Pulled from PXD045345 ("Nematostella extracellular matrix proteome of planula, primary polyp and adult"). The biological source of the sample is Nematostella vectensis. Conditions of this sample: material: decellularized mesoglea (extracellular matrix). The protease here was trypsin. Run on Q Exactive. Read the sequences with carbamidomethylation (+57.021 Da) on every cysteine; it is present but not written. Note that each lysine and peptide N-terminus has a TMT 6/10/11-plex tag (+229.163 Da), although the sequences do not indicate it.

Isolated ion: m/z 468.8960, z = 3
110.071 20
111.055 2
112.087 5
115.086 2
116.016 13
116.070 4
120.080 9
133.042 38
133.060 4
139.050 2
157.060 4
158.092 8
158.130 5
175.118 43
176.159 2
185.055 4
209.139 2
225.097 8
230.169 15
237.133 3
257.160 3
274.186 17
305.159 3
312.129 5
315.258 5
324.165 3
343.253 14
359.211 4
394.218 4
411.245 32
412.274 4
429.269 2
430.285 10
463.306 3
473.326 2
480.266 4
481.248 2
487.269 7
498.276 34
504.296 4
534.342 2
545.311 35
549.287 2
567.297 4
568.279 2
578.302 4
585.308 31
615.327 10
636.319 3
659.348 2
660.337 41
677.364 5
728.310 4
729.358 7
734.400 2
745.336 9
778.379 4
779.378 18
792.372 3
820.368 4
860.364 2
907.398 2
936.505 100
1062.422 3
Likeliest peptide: ISDDCSSHVR (confidence 99%)
Mods: only the fixed ones | Molecular formula: C53[13C]4H94N17[15N]O21S | Theoretical neutral mass: 1403.6666 Da | Backbone bonds with an ion: 9 of 9 | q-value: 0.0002 | From protein: Golgi apparatus protein 1 (NEMVEDRAFT_v1g81294, A7RHA9) | Species: Nematostella vectensis | Neutral mass: 1403.666 Da
Fragment annotation: y1 175.12 | b4 660.34 | imm. C(cam) 133.04 | b3 545.31 | y4 498.28 | y3 411.25 | y5 585.31 | imm. H 110.07 | y2 274.19 | tag ion 230.17 | b1 343.25 | b2 430.29 | y6 745.34 | y1-NH3 158.09 | internal SH 225.10 | a1 315.26 | internal SSH 312.13 | imm. R-NH3 112.09 | y5-H2O 567.30 | b5 820.37 | b2-H2O 412.27 | y6-NH3 728.31 | y3-NH3 394.22 | y4-H2O 480.27 | internal HV 237.13 | a5 792.37 | y9 1062.42 | y2-NH3 257.16 | internal SHV 324.17 | y7 860.36 | y5-NH3 568.28 | internal HV-CO 209.14 | y4-NH3 481.25 | b6 907.40